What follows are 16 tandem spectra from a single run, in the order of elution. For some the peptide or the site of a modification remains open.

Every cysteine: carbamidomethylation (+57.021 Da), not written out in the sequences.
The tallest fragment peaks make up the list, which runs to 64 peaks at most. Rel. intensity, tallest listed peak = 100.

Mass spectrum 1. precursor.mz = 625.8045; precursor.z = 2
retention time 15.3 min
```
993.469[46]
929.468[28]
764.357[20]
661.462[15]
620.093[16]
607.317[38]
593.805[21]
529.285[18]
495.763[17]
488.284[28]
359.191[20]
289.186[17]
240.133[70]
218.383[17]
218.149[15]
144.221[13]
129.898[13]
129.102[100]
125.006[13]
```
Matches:
1) EKTQEM(ox)AQAAK 95%
Precursor error: -2.2 ppm
Peak labels: 129.102 -> y1-H2O, 218.149 -> y2, 240.133 -> b2-H2O, 289.186 -> y3, 359.191 -> b3, 488.284 -> y5, 593.805 -> parent-CH4SO++, 764.357 -> y7, 929.468 -> y9-CH4SO, 993.469 -> y9

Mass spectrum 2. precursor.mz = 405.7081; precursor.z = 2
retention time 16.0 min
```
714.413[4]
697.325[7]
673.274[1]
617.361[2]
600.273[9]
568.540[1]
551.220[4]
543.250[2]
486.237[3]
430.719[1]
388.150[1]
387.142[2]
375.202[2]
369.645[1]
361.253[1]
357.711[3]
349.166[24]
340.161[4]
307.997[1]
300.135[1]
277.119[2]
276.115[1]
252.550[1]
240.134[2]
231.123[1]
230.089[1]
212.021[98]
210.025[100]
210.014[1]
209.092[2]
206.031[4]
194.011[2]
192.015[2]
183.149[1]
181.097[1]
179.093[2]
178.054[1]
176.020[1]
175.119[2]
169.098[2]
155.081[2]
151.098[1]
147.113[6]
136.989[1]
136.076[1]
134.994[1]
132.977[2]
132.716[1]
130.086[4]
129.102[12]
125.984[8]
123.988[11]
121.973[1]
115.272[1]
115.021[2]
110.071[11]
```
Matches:
1) LPGGHSDK 95%
Precursor error: -1.9 ppm
Peak labels: 110.071 -> immonium H, 129.102 -> y1-H2O, 130.086 -> y1-NH3, 147.113 -> y1, 183.149 -> a2, 340.161 -> y7-H2O++, 543.250 -> y5, 600.273 -> y6, 697.325 -> y7

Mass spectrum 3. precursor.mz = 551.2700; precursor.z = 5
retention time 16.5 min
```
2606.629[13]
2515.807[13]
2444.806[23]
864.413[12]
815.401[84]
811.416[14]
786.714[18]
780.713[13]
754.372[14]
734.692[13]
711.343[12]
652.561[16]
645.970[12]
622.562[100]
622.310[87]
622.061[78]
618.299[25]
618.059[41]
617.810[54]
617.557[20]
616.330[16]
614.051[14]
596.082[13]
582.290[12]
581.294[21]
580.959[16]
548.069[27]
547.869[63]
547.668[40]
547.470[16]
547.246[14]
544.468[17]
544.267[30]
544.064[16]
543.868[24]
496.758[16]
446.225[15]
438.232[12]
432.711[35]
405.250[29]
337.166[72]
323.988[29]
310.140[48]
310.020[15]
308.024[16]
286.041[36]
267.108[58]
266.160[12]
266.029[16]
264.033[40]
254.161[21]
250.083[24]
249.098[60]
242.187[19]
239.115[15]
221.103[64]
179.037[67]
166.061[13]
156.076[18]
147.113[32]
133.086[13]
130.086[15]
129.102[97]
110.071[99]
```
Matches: none found

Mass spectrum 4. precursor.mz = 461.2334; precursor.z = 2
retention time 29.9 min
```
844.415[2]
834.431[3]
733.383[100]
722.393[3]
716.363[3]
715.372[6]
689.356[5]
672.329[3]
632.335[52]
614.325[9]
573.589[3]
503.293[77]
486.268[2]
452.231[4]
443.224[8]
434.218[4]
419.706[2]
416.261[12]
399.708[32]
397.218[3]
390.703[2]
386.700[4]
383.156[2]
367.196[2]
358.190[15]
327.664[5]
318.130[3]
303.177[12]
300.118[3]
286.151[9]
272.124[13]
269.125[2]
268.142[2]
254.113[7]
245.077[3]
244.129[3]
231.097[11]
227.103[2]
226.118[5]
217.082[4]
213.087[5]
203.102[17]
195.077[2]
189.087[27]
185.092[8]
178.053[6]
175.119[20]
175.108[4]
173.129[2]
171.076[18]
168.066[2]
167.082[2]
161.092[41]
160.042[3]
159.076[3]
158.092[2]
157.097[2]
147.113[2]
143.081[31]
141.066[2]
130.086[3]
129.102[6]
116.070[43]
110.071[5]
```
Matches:
1) STTESIQR 99%
Precursor error: -4.4 ppm
Peak labels: 158.092 -> y1-NH3, 161.092 -> a2, 171.076 -> b2-H2O, 175.108 -> internal-TT-CO, 175.119 -> y1, 185.092 -> internal-TT-H2O, 189.087 -> b2, 203.102 -> internal-TT, 213.087 -> internal-TE-H2O, 217.082 -> internal-ES, 231.097 -> internal-TE, 272.124 -> b3-H2O, 286.151 -> y2-NH3, 300.118 -> internal-TES-H2O, 303.177 -> y2, 318.130 -> internal-TES, 358.190 -> y6-H2O++, 367.196 -> y6++, 416.261 -> y3, 452.231 -> parent-H2O++, 486.268 -> y4-NH3, 503.293 -> y4, 614.325 -> y5-H2O, 632.335 -> y5, 715.372 -> y6-H2O, 716.363 -> y6-NH3, 733.383 -> y6, 834.431 -> y7

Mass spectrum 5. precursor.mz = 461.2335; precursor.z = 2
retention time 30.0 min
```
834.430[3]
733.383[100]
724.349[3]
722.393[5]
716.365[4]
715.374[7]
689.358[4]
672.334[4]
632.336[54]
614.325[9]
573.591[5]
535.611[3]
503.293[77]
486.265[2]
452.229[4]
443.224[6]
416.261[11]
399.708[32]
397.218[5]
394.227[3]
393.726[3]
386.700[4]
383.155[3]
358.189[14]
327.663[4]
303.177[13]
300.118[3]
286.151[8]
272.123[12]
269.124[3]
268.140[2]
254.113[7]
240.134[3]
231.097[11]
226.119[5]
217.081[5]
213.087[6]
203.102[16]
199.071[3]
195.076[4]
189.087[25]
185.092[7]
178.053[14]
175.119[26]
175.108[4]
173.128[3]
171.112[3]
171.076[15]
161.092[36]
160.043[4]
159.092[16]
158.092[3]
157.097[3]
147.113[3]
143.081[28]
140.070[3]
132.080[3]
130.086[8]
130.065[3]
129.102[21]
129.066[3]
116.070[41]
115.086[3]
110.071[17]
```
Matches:
1) STTESIQR 99%
Precursor error: -4.2 ppm
Peak labels: 158.092 -> y1-NH3, 161.092 -> a2, 171.076 -> b2-H2O, 175.108 -> internal-TT-CO, 175.119 -> y1, 185.092 -> internal-TT-H2O, 189.087 -> b2, 199.071 -> internal-ES-H2O, 203.102 -> internal-TT, 213.087 -> internal-TE-H2O, 217.081 -> internal-ES, 231.097 -> internal-TE, 272.123 -> b3-H2O, 286.151 -> y2-NH3, 303.177 -> y2, 358.189 -> y6-H2O++, 416.261 -> y3, 452.229 -> parent-H2O++, 486.265 -> y4-NH3, 503.293 -> y4, 614.325 -> y5-H2O, 632.336 -> y5, 715.374 -> y6-H2O, 733.383 -> y6, 834.430 -> y7

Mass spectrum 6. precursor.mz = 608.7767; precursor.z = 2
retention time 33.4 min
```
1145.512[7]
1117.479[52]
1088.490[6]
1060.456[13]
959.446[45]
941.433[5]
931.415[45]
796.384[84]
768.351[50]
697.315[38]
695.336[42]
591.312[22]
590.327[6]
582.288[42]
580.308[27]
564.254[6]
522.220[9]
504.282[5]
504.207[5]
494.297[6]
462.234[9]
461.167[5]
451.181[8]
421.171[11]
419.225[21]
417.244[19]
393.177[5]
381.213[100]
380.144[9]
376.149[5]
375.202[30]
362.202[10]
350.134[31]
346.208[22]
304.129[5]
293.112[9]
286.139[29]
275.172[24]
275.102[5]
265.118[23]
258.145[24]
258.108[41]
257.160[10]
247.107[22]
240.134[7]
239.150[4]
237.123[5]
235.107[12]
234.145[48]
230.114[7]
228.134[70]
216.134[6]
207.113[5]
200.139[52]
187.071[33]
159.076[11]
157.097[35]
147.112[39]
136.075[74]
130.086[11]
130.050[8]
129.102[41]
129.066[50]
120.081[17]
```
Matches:
1) AGEYTDYAAQK 99%
Precursor error: -1.6 ppm
Peak labels: 129.066 -> b2, 129.102 -> y1-H2O, 130.086 -> y1-NH3, 136.075 -> immonium Y, 147.112 -> y1, 230.114 -> a3, 257.160 -> y2-H2O, 258.108 -> b3, 258.145 -> y2-NH3, 275.172 -> y2, 346.208 -> y3, 350.134 -> internal-GEY, 380.144 -> internal-YTD, 393.177 -> a4, 417.244 -> y4, 421.171 -> b4, 451.181 -> internal-GEYT, 504.207 -> b5-H2O, 522.220 -> b5, 564.254 -> y10-H2O++, 580.308 -> y5, 695.336 -> y6, 796.384 -> y7, 941.433 -> y8-H2O, 959.446 -> y8, 1088.490 -> y9, 1145.512 -> y10

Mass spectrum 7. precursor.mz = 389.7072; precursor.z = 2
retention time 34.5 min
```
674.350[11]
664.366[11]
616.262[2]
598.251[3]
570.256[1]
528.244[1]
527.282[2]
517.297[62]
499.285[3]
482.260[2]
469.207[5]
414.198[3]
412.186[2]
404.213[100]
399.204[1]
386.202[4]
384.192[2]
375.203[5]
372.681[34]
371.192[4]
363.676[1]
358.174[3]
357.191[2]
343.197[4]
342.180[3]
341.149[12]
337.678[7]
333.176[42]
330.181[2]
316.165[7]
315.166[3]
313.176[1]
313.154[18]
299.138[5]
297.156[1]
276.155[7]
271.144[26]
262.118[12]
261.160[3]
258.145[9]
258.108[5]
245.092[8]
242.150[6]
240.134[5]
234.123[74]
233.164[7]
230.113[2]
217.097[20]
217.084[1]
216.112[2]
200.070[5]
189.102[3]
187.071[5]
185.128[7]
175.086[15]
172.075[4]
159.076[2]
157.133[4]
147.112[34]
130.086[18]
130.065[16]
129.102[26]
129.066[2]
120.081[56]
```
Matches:
1) NFLAGEK 98%
Precursor error: -2.9 ppm
Peak labels: 120.081 -> immonium F, 129.066 -> internal-AG, 129.102 -> y1-H2O, 130.086 -> y1-NH3, 147.112 -> y1, 157.133 -> internal-LA-CO, 159.076 -> internal-GE-CO, 185.128 -> internal-LA, 187.071 -> internal-GE, 233.164 -> internal-FL-CO, 234.123 -> a2, 242.150 -> internal-LAG, 245.092 -> b2-NH3, 258.108 -> internal-AGE, 258.145 -> y2-H2O, 261.160 -> internal-FL, 262.118 -> b2, 276.155 -> y2, 315.166 -> y3-H2O, 333.176 -> y3, 357.191 -> b3-H2O, 358.174 -> b3-NH3, 371.192 -> internal-LAGE, 375.203 -> b3, 386.202 -> y4-H2O, 404.213 -> y4, 499.285 -> y5-H2O, 517.297 -> y5, 664.366 -> y6

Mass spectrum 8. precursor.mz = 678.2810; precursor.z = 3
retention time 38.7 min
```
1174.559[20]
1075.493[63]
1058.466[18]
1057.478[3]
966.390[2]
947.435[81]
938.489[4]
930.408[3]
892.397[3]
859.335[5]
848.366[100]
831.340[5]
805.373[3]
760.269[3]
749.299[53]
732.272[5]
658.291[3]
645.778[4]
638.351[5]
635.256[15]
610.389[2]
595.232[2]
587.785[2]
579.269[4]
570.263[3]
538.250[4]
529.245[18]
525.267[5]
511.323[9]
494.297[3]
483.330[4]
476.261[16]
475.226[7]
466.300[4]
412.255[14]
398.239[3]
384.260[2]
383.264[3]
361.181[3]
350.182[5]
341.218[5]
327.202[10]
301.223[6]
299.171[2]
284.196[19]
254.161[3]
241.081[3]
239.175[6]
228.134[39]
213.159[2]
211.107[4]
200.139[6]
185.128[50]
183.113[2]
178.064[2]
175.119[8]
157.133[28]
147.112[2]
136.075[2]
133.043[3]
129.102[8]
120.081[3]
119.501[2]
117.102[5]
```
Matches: no confident match

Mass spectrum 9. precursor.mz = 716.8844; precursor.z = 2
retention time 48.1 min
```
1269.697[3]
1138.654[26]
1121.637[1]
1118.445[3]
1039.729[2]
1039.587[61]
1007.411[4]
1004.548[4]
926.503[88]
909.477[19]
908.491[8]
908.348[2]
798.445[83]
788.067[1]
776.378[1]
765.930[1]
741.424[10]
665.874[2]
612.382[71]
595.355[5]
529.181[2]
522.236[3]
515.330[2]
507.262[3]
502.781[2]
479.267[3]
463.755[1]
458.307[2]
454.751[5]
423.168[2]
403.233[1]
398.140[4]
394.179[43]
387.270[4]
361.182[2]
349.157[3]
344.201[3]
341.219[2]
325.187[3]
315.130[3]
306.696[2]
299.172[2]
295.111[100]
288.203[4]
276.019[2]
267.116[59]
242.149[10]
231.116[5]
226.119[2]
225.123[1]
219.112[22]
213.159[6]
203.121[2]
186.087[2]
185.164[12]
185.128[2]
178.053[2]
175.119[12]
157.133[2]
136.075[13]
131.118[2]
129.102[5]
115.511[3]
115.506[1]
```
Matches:
1) YMVIQGEPGAVIR 99%
Precursor error: -0.1 ppm
Peak labels: 136.075 -> immonium Y, 175.119 -> y1, 185.164 -> internal-VI-CO, 186.087 -> internal-QG, 203.121 -> internal-MV-CO, 213.159 -> internal-VI, 226.119 -> internal-PGA, 231.116 -> internal-MV, 242.149 -> internal-IQ, 267.116 -> a2, 288.203 -> y2, 295.111 -> b2, 299.172 -> internal-IQG, 306.696 -> y6++, 315.130 -> internal-QGE, 325.187 -> internal-PGAV, 341.219 -> internal-VIQ, 344.201 -> internal-MVI, 387.270 -> y3, 394.179 -> b3, 454.751 -> y9-H2O++, 458.307 -> y4, 463.755 -> y9++, 479.267 -> a4, 507.262 -> b4, 515.330 -> y5, 595.355 -> y6-NH3, 612.382 -> y6, 741.424 -> y7, 798.445 -> y8, 908.491 -> y9-H2O, 909.477 -> y9-NH3, 926.503 -> y9, 1039.587 -> y10, 1121.637 -> y11-NH3, 1138.654 -> y11, 1269.697 -> y12

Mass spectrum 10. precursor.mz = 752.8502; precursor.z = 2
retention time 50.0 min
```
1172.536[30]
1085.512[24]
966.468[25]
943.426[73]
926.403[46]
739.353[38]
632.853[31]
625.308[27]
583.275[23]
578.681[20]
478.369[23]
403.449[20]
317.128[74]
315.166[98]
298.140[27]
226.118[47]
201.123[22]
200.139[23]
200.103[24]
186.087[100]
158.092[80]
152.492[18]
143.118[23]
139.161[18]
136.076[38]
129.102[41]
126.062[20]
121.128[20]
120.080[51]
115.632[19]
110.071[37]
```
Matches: no confident match

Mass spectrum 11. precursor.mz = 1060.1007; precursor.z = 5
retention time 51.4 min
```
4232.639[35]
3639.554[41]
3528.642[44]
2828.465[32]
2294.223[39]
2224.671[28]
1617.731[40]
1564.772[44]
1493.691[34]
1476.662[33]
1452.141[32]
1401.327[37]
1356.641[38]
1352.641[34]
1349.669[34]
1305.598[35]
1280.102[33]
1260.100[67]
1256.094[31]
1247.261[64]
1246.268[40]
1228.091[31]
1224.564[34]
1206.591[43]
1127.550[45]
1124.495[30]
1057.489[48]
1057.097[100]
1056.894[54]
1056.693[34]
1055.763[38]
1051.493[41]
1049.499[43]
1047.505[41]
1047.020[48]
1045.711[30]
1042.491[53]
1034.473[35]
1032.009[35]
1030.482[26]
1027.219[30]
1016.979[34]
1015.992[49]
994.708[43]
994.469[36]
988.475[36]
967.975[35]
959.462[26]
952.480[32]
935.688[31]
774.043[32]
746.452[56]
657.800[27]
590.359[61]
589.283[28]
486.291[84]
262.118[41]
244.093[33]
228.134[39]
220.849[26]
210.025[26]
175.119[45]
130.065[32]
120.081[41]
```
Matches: not identified

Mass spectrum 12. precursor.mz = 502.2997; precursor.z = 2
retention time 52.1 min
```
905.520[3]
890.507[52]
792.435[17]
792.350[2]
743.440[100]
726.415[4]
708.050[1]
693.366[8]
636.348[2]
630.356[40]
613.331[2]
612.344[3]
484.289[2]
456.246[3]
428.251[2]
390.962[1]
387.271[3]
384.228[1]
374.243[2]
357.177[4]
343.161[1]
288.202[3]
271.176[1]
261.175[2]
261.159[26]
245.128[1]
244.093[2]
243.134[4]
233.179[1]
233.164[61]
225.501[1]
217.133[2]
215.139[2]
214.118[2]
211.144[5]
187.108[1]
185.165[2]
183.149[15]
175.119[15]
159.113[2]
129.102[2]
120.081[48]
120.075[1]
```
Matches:
1) IFLENVIR 85%
Precursor error: -1.4 ppm
Peak labels: 120.081 -> immonium F, 175.119 -> y1, 214.118 -> internal-NV, 215.139 -> internal-LE-CO, 233.164 -> a2, 243.134 -> internal-LE, 244.093 -> internal-EN, 261.159 -> b2, 271.176 -> y2-NH3, 288.202 -> y2, 343.161 -> internal-ENV, 357.177 -> internal-LEN, 374.243 -> b3, 387.271 -> y3, 456.246 -> internal-LENV, 484.289 -> y4-NH3, 612.344 -> y5-H2O, 613.331 -> y5-NH3, 630.356 -> y5, 726.415 -> y6-NH3, 743.440 -> y6, 890.507 -> y7

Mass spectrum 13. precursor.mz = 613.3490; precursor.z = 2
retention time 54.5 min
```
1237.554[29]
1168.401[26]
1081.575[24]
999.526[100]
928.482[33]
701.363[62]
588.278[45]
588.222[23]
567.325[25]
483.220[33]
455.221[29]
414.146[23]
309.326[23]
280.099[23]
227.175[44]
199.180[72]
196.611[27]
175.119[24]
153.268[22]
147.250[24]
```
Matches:
1) LLANILYSYR 90%
Precursor error: -2.6 ppm
Peak labels: 175.119 -> y1, 199.180 -> a2, 227.175 -> b2, 588.278 -> y4, 701.363 -> y5, 928.482 -> y7, 999.526 -> y8

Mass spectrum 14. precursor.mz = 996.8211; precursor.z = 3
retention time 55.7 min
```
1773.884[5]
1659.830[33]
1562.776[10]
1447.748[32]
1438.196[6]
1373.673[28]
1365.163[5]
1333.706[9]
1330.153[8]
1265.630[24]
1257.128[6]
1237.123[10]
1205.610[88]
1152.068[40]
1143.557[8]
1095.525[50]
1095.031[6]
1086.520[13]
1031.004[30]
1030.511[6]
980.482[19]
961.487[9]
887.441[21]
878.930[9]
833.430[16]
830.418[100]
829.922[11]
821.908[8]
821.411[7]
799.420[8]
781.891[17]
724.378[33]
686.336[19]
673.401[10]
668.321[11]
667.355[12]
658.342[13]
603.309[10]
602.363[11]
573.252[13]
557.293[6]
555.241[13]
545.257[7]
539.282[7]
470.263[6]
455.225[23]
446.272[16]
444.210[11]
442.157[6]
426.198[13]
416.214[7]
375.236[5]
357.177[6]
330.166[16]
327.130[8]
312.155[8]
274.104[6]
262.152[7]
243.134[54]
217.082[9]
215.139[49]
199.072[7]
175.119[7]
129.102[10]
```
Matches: unassigned
Some peaks fit a peptide that may have been co-isolated: IESEGGLIETWNPNNKPFQCAGVALSR/3 at m/z 996.49, with 175.119 -> y1, 243.134 -> b2, 262.152 -> y2, 330.166 -> b3, 375.236 -> y3, 446.272 -> y4, 573.252 -> b6, 602.363 -> y6, 673.401 -> y7, 686.336 -> b7, 799.420 -> b8, 833.430 -> y8, 961.487 -> y9, 1205.610 -> y11, 1333.706 -> y12, 1447.748 -> y13

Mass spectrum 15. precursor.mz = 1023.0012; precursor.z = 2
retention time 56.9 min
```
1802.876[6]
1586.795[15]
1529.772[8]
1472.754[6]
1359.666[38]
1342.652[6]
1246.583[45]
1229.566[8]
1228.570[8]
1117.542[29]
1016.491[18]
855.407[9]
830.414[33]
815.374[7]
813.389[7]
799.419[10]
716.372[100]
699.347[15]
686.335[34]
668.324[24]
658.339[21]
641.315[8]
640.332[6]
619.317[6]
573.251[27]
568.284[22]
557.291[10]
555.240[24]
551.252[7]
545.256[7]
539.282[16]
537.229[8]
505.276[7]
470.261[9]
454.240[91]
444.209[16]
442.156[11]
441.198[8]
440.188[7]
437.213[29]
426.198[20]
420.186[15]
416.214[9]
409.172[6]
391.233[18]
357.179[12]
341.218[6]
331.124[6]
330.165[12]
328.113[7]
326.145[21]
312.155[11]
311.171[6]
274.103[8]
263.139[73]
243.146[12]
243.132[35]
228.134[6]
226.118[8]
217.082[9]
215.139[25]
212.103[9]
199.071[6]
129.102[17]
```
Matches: not identified

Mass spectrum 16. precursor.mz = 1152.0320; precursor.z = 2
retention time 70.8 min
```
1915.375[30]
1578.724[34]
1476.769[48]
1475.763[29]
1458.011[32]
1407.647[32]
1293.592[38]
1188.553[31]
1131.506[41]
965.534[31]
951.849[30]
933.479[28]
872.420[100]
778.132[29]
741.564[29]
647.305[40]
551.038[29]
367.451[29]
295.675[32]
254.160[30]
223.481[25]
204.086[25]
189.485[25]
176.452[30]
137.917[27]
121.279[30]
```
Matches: unassigned

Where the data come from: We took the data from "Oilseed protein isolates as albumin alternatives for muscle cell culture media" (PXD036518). Recorded for this sample: organism: Glycine max; material: soybean protein isolate; extract: alkaline extraction, acid precipitation, soluble at pH 7.2, ultrafiltration 3 kDa. Proteolytic enzyme: trypsin. These are HCD spectra acquired on Orbitrap Exploris 480.